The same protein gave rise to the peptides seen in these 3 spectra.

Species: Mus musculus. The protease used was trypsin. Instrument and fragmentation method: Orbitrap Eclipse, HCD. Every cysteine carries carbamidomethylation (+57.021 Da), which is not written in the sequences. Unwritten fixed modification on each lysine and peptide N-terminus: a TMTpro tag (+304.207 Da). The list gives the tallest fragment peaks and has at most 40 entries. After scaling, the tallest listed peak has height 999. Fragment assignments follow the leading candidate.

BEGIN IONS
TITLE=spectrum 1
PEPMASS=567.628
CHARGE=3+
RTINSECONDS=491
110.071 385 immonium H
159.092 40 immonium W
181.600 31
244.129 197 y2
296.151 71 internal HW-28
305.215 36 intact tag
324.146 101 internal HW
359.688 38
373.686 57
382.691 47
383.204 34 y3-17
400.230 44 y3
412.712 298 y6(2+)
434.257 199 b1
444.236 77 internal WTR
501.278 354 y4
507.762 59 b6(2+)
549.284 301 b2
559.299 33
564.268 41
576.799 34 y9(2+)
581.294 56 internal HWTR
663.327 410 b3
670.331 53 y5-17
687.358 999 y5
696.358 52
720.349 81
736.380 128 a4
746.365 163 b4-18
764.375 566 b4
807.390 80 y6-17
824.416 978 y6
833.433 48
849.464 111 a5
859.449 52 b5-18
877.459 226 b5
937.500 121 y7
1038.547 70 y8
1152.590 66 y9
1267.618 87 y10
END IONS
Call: EDNTIHWTRPQ
Reliability: 0.99

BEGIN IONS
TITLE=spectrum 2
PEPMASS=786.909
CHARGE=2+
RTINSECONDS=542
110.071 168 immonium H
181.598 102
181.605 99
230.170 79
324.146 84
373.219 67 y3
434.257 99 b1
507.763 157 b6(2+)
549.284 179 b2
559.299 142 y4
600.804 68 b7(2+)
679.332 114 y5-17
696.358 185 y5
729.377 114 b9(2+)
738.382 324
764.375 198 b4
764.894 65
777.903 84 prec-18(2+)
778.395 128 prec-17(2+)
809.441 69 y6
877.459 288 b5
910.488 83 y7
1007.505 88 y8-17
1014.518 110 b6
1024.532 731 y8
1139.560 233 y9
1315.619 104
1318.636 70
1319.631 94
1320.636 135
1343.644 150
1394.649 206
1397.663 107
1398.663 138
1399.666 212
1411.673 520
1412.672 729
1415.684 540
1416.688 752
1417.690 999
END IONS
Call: EDNTIHWTRP
Reliability: 0.99

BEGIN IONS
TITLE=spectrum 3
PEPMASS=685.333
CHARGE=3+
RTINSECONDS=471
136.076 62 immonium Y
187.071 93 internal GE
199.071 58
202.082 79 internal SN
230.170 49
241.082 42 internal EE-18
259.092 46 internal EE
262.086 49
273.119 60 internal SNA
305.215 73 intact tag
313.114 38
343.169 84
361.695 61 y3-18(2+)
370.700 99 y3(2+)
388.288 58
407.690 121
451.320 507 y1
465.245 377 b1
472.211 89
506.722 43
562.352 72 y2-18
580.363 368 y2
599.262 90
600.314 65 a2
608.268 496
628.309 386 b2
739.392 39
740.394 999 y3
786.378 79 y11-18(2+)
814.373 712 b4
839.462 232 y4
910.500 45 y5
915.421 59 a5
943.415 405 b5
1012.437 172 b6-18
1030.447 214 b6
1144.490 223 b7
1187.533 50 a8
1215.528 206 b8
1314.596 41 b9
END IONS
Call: CYGEESNAVCEK
Reliability: 0.99

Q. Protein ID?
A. Alpha-2-macroglobulin (A2M, Q7SIH1, Bos taurus).